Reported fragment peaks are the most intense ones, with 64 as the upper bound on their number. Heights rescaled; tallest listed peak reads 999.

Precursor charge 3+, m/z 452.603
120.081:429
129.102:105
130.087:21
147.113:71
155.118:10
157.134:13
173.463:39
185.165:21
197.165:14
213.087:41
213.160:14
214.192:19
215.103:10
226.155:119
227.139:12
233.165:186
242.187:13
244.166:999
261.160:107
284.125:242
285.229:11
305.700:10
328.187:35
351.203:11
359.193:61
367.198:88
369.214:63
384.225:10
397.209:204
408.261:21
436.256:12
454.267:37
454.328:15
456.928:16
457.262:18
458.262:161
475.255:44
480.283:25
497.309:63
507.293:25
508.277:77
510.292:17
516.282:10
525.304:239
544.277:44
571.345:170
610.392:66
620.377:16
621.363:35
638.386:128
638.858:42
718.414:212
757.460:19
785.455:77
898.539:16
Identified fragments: 147.11 y1, 244.17 y2, 359.19 y3, 458.26 y4, 571.35 y5, 718.41 y6, 242.19 b2, 454.27 b4, 525.30 b5, 638.39 b6, 785.46 b7, 898.54 b8, 129.10 y1-H2O, 130.09 y1-NH3, 226.16 y2-H2O, 227.14 y2-NH3, 436.26 b4-H2O, 507.29 b5-H2O, 508.28 b5-NH3, 620.38 b6-H2O, 621.36 b6-NH3, 384.23 b7-H2O++, 214.19 a2, 497.31 a5, 610.39 a6, 757.46 a7, 185.17 int. IV-CO, 213.09 int. PD, 213.16 int. IV, 215.10 int. VD, 233.17 int. IF-CO, 261.16 int. IF, 284.13 int. PDA, 328.19 int. IVD, 397.21 int. LPDA, 475.26 int. FIVD, 544.28 int. PDAIF, 120.08 imm. F
Proposed peptide: KLPDAIFIVDPK (prob. 99%)
Mods: none
Chemical formula: C65H106N14O17
Intensity explained: 91%
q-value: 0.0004
Measured neutral mass: 1354.787 Da
Order taken from the database: K1-L2, P3-D4

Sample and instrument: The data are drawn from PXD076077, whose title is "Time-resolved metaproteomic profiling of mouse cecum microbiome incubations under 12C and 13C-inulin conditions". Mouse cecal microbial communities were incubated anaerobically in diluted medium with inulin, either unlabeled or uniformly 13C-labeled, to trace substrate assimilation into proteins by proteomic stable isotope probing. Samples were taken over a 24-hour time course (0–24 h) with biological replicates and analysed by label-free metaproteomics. The peptides result from digestion with trypsin. The instrument in this experiment was Orbitrap Fusion; ions were fragmented by HCD.